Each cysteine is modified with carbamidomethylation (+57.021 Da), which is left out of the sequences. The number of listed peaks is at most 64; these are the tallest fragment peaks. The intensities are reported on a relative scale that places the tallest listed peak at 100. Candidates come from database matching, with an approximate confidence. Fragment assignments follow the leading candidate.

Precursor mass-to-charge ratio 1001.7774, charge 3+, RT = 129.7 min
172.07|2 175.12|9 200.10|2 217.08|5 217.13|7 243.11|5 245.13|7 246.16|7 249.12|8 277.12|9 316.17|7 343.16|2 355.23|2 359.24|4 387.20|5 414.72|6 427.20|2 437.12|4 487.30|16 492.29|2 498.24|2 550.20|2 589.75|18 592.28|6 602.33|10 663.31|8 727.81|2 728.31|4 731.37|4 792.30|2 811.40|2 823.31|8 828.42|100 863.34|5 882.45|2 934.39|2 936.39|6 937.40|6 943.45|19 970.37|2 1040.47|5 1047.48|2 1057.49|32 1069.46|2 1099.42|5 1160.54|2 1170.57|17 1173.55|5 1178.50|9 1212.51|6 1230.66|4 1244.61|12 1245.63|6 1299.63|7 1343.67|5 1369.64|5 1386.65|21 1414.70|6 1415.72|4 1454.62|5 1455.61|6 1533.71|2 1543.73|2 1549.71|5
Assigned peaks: 175.12 is y1, 246.16 is y2, 359.24 is y3, 487.30 is y4, 602.33 is y5, 731.37 is y6, 828.42 is y7, 414.72 is y7^2+, 943.45 is y8, 1057.49 is y9, 1170.57 is y10, 1299.63 is y11, 1386.65 is y12, 1549.71 is y13, 277.12 is b2, 592.28 is b5, 663.31 is b6, 970.37 is b8, 1099.42 is b9, 1212.51 is b10, 1454.62 is b13, 811.40 is y7-NH3, 1040.47 is y9-NH3, 1369.64 is y12-NH3, 249.12 is a2, 172.07 is internal GN, 217.08 is internal SE, 217.13 is internal PF-CO, 243.11 is internal GNA, 245.13 is internal PF, 316.17 is internal PFA, 343.16 is internal LND, 387.20 is internal PFAA, 437.12 is internal CM[+15.9949]E, 550.20 is internal CM[+15.9949]EI, 1455.61 is b13 iso1
Sequence: FEPFAACM[+15.9949]EIGNAYSELNDPEDQLAR (0.99)
Modified residues: oxidation on M8; Precursor mass error: +1.4 ppm; Explained intensity: 74%; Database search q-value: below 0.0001; Organism: Bdellovibrio bacteriovorus; Neutral mass: 3002.310 Da

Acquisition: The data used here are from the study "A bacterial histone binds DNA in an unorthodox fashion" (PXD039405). Experimental condition: organism: Bdellovibrio bacteriovorus; material: cells; extract: whole cell extract; method: Q Exactive, HCD, 120 min gradient. The digest was prepared with trypsin. Fragmentation was carried out by HCD.